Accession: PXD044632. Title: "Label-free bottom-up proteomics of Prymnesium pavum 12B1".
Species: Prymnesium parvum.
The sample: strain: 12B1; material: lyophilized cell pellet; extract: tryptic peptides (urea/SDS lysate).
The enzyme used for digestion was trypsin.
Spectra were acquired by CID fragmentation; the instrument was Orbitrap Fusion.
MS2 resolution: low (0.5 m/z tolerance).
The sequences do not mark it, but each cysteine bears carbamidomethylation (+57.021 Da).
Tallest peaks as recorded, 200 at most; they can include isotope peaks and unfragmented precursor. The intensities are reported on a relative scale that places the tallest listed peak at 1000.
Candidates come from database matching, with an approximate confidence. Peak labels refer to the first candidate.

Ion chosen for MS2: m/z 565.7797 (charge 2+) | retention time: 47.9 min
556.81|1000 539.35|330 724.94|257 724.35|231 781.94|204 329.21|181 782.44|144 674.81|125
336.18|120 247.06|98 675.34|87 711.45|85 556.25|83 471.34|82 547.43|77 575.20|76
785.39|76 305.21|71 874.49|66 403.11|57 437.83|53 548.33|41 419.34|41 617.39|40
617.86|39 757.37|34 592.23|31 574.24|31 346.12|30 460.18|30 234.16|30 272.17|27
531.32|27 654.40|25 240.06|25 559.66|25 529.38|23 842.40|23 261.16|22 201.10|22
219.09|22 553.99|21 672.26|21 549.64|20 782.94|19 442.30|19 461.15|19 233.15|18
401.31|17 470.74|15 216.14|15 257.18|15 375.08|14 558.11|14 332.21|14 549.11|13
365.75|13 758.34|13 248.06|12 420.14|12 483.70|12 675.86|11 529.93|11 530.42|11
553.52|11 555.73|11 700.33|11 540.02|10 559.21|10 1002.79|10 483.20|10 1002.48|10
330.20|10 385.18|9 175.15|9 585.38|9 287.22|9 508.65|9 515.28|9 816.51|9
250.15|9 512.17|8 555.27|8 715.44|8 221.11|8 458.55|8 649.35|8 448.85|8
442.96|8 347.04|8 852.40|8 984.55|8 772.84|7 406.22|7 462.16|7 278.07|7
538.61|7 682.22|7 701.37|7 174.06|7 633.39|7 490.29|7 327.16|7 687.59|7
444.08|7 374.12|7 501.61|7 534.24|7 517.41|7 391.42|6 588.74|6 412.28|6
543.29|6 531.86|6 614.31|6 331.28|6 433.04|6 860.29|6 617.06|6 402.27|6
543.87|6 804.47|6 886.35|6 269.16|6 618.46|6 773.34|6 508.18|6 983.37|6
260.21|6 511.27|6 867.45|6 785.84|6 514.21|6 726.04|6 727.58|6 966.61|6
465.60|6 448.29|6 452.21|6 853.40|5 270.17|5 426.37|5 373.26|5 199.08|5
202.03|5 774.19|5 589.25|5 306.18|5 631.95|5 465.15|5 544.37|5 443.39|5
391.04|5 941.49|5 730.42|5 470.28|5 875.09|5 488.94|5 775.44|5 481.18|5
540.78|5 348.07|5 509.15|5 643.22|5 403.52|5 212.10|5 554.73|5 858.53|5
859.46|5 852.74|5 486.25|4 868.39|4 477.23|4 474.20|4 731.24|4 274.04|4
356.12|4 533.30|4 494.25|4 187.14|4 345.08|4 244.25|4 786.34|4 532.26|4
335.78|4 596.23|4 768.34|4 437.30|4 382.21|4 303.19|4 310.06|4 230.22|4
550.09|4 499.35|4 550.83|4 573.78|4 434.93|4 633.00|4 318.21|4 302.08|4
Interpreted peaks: 272.17 y2 +PR, 329.21 y3 +G, 539.35 y5 +PL, 654.40 y6 +D, 711.45 y7 +G, 874.49 y8 +Y, 437.83 y8(2+), 592.23 b5, 240.06 b2-NH3, 403.11 b3-NH3, 460.18 b4-NH3, 574.24 b5-H2O, 575.20 b5-NH3, 672.26 b6-NH3, 785.39 b7-NH3, 842.40 b8-NH3, 556.81 parent-H2O(2+)
Assignment: QQYGDPLGPR (confidence 99%)
Elemental formula: C49H75N15O16
Calculated monoisotopic mass: 1129.5516 Da
Precursor error: -6.0 ppm
Intensity explained: 41%
Bonds covered: 6 of 9
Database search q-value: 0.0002
Protein match: Translocon-associated protein subunit alpha (AB1Y20_013325, A0AB34ILE1)
Residues: 130-139
Precursor neutral mass: 1129.545 Da
Residues the ladder does not order: P6-L7, P9-R10